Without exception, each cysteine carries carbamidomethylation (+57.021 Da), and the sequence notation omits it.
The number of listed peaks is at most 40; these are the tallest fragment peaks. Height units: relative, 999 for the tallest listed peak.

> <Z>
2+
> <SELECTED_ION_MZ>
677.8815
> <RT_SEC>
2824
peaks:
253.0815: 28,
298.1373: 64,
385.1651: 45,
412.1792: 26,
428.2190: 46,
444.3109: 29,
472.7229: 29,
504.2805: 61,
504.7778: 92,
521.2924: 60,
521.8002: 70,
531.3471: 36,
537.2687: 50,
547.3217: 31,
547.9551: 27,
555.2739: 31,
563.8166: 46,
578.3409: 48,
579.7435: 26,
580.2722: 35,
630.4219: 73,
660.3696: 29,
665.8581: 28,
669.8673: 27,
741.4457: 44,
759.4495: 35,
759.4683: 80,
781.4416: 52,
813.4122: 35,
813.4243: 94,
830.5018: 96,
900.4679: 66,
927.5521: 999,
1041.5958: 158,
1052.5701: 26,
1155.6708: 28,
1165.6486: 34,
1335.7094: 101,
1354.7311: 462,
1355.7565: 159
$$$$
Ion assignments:
444.3109 → y4
531.3471 → y5 +S
630.4219 → y6 +V
759.4683 → y7 +E
830.5018 → y8 +A
927.5521 → y9 +P
1041.5958 → y10 +N
521.2924 → y10 2+
428.2190 → b4
741.4457 → y7-H2O
Peptide matches:
* AEINPAEVSAILK (99%)
Modified residues: none
Calculated monoisotopic mass: 1353.7504 Da
Mass error: -1.4 ppm
Bonds covered: 7 of 12
Taxon: Chryseobacterium nematophagum
Residues the ladder does not order: A1-I3, A10-K13

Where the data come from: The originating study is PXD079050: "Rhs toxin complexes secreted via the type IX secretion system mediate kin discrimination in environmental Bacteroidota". Sampled organism(s): Chryseobacterium nematophagum. Sample conditions: material: culture supernatant (secreted proteins); genotype: wild type; time: overnight culture; extract: TCA precipitation. The peptides result from digestion with trypsin. MS used: timsTOF HT.